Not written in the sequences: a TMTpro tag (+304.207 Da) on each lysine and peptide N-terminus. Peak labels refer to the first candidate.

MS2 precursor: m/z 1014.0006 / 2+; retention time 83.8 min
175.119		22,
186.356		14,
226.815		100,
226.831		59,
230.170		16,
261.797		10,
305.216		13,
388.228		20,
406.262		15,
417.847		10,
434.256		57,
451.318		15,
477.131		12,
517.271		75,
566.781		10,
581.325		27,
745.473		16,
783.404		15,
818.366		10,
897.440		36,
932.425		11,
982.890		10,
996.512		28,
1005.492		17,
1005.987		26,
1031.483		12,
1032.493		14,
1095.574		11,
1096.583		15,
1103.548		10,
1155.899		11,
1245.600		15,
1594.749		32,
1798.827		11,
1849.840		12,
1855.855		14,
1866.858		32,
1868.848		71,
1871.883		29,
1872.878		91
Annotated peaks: 175.119: y1 +R, 388.228: y4 +AAA, 517.271: y5 +E, 818.366: y7 +WD, 932.425: y8 +N, 1031.483: y9 +V, 434.256: b1 +E, 581.325: b2 +F, 783.404: b3 +W[Oxidation], 897.440: b4 +N, 996.512: b5 +V, 1095.574: b6 +V, 406.262: a1, 1005.492: precursor-NH3++, 305.216: intact tag, 1005.987: precursor-NH3++ 13C, 1032.493: y9 13C, 1096.583: b6 13C
Interpretation: EFW[Oxidation]NVVNWDEAAAR
How sure: good, 90%
Modified residues: oxidation on W3
Matched intensity: 41%
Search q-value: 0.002
Measured neutral mass: 2025.987 Da

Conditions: The digesting enzyme was trypsin. Tandem mass spectra were obtained on Orbitrap Fusion Lumos.